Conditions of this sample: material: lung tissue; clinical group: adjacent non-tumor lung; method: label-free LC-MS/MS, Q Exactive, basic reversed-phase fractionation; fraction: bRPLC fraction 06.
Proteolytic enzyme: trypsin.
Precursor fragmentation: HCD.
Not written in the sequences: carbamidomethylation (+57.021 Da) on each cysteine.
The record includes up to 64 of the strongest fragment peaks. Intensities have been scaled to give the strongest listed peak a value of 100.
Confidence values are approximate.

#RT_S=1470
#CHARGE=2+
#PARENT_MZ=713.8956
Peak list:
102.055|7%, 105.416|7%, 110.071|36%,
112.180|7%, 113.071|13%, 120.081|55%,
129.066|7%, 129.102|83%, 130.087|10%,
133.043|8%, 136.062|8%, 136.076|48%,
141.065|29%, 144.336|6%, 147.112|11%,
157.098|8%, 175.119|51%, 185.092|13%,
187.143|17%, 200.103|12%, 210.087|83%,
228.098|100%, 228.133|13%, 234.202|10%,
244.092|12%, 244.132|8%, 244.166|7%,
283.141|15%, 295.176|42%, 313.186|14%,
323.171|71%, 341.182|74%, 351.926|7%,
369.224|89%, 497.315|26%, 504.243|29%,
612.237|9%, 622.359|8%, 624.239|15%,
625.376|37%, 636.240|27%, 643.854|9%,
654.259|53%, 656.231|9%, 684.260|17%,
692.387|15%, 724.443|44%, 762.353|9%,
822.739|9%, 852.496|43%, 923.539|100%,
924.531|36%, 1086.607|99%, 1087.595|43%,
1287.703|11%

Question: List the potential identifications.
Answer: {"(+43.01)-PSLYAQVQKPPR": 0.99}

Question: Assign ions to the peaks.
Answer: {"113.071": "a1", "136.076": "imm. Y", "141.065": "b1", "175.119": "y1", "200.103": "a2", "210.087": "b2-H2O", "228.098": "b2", "228.133": "internal-QV", "313.186": "a3", "323.171": "b3-H2O", "341.182": "b3", "369.224": "y3", "497.315": "y4", "504.243": "b4", "625.376": "y5", "643.854": "y11^2+", "724.443": "y6", "852.496": "y7", "923.539": "y8", "1086.607": "y9"}

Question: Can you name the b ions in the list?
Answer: b1, b2, b3 and b4.

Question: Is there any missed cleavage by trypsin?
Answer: The peptide contains none.

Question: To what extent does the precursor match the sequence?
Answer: The theoretical value, m/z 713.8937, yields a relative error of +2.7 ppm.